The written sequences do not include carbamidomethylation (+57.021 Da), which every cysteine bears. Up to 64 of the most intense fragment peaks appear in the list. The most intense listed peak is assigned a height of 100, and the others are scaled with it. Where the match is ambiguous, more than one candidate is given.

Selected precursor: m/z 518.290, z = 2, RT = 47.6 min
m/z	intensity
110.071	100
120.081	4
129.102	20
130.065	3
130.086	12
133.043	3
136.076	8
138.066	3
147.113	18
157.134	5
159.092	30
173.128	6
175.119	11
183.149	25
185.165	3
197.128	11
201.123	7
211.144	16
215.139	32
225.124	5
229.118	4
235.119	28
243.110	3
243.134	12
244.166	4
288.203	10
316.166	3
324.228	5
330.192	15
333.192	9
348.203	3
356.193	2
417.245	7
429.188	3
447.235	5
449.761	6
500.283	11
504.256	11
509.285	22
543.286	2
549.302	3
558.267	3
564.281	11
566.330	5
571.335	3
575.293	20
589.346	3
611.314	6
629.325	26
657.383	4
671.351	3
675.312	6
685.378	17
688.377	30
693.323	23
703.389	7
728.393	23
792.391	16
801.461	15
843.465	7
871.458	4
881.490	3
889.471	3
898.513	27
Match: HPIIAGNWK (firm)
Modifications: none; Formula: C49H74N14O11; Share of listed intensity explained: 63%; Cleavages seen: 8 of 8; Order taken from the database: none
Marked peaks: 147.11 (y1), 333.19 (y2), 447.24 (y3), 504.26 (y4), 575.29 (y5), 688.38 (y6), 801.46 (y7), 898.51 (y8), 449.76 (y8^2+), 235.12 (b2), 348.20 (b3), 589.35 (b6), 703.39 (b7), 889.47 (b8), 129.10 (y1-H2O), 130.09 (y1-NH3), 316.17 (y2-NH3), 558.27 (y5-NH3), 671.35 (y6-NH3), 881.49 (y8-NH3), 330.19 (b3-H2O), 571.34 (b6-H2O), 685.38 (b7-H2O), 871.46 (b8-H2O), 509.29 (precursor-H2O^2+), 183.15 (internal-PI-CO), 211.14 (internal-PI), 243.11 (internal-AGN), 324.23 (internal-PII), 356.19 (internal-IAGN), 429.19 (internal-AGNW), 566.33 (internal-PIIAGN), 110.07 (Imm-H), 159.09 (Imm-W)

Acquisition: Proteolytic enzyme: trypsin. Instrument: Orbitrap Exploris 480 (fragmentation by HCD).